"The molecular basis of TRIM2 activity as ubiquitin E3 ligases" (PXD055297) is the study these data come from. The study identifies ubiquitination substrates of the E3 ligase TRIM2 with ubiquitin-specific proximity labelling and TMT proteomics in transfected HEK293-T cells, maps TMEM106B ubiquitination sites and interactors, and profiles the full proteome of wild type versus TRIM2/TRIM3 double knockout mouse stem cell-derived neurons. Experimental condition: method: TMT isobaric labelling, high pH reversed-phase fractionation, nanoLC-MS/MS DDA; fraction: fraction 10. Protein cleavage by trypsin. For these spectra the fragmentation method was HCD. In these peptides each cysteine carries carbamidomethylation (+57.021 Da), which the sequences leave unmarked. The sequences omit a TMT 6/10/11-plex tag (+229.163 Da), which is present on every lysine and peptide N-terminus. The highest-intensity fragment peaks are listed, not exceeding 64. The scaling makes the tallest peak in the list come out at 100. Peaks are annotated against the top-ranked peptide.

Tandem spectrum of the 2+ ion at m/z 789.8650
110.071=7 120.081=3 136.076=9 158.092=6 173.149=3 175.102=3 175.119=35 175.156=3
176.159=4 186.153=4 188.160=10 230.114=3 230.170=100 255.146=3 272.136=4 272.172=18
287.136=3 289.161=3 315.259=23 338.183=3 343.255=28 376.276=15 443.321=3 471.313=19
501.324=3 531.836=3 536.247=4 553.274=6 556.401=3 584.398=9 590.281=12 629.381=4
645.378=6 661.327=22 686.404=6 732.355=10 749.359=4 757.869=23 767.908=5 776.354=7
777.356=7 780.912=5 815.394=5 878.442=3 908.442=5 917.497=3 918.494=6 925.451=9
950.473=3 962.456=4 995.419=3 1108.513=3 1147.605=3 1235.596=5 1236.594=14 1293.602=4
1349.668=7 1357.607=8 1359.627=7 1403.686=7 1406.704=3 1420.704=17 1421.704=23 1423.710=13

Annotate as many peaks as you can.
immonium F 120.081
immonium Y 136.076
y1-NH3 158.092
y1 175.119
cleaved tag 230.170
y2-NH3 272.136
y2 289.161
y4-NH3 536.247
y4 553.274
b3 590.281
b5 732.355
precursor-CH4SO^2 757.869
b6-CH4SO 815.394
y8-CH4SO 925.451
b7-CH4SO 962.456

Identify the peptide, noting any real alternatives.
MNDAAM[Oxidation]FYTNR
Probability: 99%